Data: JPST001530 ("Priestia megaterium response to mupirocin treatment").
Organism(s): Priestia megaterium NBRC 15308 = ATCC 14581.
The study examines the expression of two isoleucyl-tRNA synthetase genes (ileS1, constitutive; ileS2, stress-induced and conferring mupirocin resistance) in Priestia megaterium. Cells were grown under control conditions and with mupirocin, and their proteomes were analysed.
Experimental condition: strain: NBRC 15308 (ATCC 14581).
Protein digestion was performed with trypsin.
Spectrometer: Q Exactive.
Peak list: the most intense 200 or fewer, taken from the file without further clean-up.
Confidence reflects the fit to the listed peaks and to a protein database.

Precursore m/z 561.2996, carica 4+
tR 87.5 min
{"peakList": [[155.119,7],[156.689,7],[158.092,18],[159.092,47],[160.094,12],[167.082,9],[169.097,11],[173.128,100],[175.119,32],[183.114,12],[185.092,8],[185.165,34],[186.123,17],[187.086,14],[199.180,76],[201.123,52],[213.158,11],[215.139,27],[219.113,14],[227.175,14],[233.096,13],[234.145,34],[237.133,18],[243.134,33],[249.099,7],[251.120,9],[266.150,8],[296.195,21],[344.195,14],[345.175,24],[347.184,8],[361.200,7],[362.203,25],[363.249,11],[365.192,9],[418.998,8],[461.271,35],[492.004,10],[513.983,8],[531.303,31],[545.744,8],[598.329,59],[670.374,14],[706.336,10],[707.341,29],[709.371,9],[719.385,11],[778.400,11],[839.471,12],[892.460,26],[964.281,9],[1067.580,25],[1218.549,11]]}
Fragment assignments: a2 173.128 | int(LI-28) 199.180 | y5 598.329 | b2 201.123 | y4 461.271 | y2 234.145 | int(IE) 243.134 | int(IE-28) 215.139 | y3 362.203 | y9 1067.580 | y3-17 345.175 | b3-18 296.195 | int(HV) 237.133 | int(GK) 186.123 | int(LI) 227.175 | y3-18 344.195 | y12^2+ 670.374 | int(MT) 233.096 | b2-18 183.114 | y7 839.471 | y14^2+ 778.400 | int(QHV) 365.192
Shortlist: {"ISLIEMTDSGKDILQHVQSK": "85%"}
Mods: none; Elemental formula: C96H164N26O33S; Monoisotopic mass: 2241.1675 Da; Taxon: Priestia megaterium; Precursor neutral mass: 2241.169 Da; Stretches of unproven order: I1-S2, L3-M6, T7-D8, S9-K11, D12-I13, L14-Q15, S19-K20